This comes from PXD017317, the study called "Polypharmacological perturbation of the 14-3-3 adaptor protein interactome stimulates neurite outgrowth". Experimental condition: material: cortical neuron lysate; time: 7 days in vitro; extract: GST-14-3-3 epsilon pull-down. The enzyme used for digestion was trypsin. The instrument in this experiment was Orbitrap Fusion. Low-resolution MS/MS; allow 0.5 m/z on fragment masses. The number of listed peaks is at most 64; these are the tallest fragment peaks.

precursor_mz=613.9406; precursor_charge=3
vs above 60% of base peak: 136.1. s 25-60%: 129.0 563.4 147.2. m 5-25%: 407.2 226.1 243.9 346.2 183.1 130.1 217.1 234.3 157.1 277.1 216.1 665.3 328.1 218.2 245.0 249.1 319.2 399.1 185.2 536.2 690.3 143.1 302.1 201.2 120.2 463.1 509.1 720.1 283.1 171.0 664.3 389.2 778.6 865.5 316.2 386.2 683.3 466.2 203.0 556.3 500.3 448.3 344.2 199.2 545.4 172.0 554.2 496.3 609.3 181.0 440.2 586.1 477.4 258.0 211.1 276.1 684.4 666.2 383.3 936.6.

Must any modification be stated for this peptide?
None.

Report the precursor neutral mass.
Subtract 1.00728 from the m/z and multiply the result by 3: 1838.800 Da.

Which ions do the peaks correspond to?
136.1 = imm(Y), 129.0 = y1-H2O, 563.4 = y5, 147.2 = y1, 407.2 = b3, 226.1 = b2-H2O, 216.1 = a2, 665.3 = b5-H2O, 218.2 = y2, 319.2 = y3, 536.2 = b4-H2O, 201.2 = y2-NH3, 120.2 = imm(F), 389.2 = b3-H2O, 865.5 = y8, 683.3 = b5, 466.2 = y4, 448.3 = y4-H2O, 545.4 = y5-H2O, 554.2 = b4

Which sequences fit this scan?
QDYFEYESTNPFTAK
Match probability: 0.99

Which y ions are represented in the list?
y1, y2, y3, y4, y5 and y8.

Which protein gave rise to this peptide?
Rab11 family-interacting protein 2 (Rab11fip2, A0A8I6A8W0), residues 397 to 411; the same sequence is also encoded elsewhere (other genes: 1).

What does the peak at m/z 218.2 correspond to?
The ion y2 accounts for m/z 218.2: the last 2 residues (AK), charge 1+.

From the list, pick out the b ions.
b3, b4 and b5.